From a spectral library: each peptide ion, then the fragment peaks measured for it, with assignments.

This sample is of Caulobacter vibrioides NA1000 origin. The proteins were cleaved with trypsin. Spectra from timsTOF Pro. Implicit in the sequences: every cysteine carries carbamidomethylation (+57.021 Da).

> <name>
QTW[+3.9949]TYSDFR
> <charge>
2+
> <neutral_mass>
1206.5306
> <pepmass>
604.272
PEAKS
211.088 = 1
230.116 = 2 b2
247.108 = 1
274.116 = 2 internal TW[+3.9949]-H2O
292.130 = 2 internal TW[+3.9949]
305.158 = 3 y2-NH3
305.168 = 2
322.188 = 41 y2
341.127 = 2
384.167 = 2
385.149 = 3
402.179 = 4 b3-H2O
403.162 = 8 b3-NH3
420.187 = 3 b3
424.164 = 1
437.215 = 9 y3
440.195 = 5
455.194 = 1 internal W[+3.9949]TY
458.201 = 5
468.194 = 2
476.212 = 1
485.205 = 1
486.197 = 15
503.223 = 3 b4-H2O
504.209 = 12 b4-NH3
507.219 = 1 y4-NH3
521.233 = 2 b4
524.245 = 41 y4
528.203 = 2
534.228 = 1
546.215 = 4
549.234 = 3
549.734 = 4
573.254 = 1
573.747 = 1
577.246 = 3
586.256 = 17
621.270 = 4
649.259 = 6
668.286 = 3
687.307 = 54 y5
713.292 = 2
735.297 = 3
753.301 = 2
770.341 = 4 y6-H2O
788.355 = 49 y6
843.362 = 2
850.335 = 3
852.328 = 3
868.344 = 12 b7-H2O
885.357 = 3
886.364 = 3 b7
925.380 = 2
943.395 = 2
960.407 = 10
978.429 = 32 y7
1061.462 = 3 y8-H2O
1061.482 = 2
1079.444 = 2
1079.477 = 9 y8
1129.475 = 2
1171.504 = 29
1189.526 = 100
1207.542 = 5 precursor
Match confidence: strong, 90%

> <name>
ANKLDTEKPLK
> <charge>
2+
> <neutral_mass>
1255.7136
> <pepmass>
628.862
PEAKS
297.154 = 1 b3-NH3
357.246 = 7 y3
397.208 = 1
409.255 = 1 b4-H2O
410.237 = 2 b4-NH3
410.255 = 1
427.264 = 5 b4
427.282 = 2
438.209 = 1
449.277 = 1
462.704 = 1
467.340 = 1
480.266 = 1
485.342 = 2 y4
505.762 = 1
525.275 = 2 b5-NH3
527.318 = 2 y9-H2O++
528.829 = 1
538.802 = 1
542.293 = 1 b5
542.428 = 1
543.275 = 2
587.313 = 1
593.357 = 2
611.340 = 2
611.835 = 2
615.274 = 1
715.385 = 1
715.431 = 6 y6
736.365 = 1
772.384 = 6 b7
812.448 = 1 y7-H2O
812.469 = 1
830.464 = 5 y7
900.475 = 2 b8
925.534 = 2 y8-H2O
943.547 = 9 y8
1071.637 = 17 y9
1110.615 = 3 b10
1196.654 = 3
1238.690 = 14
1256.719 = 100 precursor
Match confidence: very strong, 99%

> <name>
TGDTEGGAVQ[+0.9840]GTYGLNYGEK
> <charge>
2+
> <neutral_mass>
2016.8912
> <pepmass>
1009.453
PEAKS
333.178 = 2 y3
486.184 = 1 b5-H2O
496.239 = 2 y4
504.192 = 4 b5
561.215 = 1 b6
600.225 = 1 b7-H2O
610.282 = 4 y5
618.234 = 1 b7
671.256 = 2 b8-H2O
689.274 = 4 b8
770.327 = 2 b9-H2O
780.387 = 3 y7
788.341 = 4 b9
917.381 = 3 b10
943.455 = 2 y8
1075.450 = 2 b12
1101.524 = 1 y10
1102.521 = 3
1230.565 = 5 y11
1329.636 = 2 y12
1999.885 = 9
2017.897 = 100 precursor
Match confidence: very strong, 99%